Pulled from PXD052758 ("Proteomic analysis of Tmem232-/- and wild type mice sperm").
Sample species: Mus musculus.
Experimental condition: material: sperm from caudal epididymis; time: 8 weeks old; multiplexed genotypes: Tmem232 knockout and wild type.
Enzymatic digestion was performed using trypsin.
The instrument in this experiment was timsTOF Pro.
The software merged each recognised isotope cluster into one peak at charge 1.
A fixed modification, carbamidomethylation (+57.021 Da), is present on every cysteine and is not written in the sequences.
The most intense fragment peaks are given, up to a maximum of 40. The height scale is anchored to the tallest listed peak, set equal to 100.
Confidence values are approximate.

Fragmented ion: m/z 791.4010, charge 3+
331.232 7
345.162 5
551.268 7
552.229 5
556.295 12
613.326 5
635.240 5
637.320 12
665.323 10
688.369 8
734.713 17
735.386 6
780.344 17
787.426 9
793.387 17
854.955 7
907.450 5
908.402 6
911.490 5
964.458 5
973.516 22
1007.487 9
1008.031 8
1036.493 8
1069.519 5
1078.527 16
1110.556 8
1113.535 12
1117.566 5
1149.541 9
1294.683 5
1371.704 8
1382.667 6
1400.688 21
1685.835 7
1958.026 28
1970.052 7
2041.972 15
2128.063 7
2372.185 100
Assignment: GNWGHLDQVAALHWVQDNIAK
P(correct): 99%
Chemical formula: C107H158N32O30 | Calculated mass: 2371.1822 Da | Error: -0.4 ppm | Share of listed intensity explained: 71% | Cleavages seen: 16 of 20 | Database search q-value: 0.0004 | Species: Mus musculus | Residues whose order the peaks leave open: G1-W3, Q16-D17, I19-A20
Identified fragments: 2372.185: precursor, 1958.026: y17, 973.516: y8, 780.344: b7, 793.387: b14^2+, 1078.527: b10, 2041.972: b18, 1113.535: b20^2+, 637.320: a6, 665.323: b6, 787.426: y7, 1149.541: b11, 1007.487: b9, 688.369: y6, 1008.031: y18^2+, 1110.556: y9, 331.232: y3, 1382.667: b13-NH3, 908.402: b8, 964.458: b17^2+, 552.229: b5, 1069.519: b19-NH3^2+, 1294.683: y11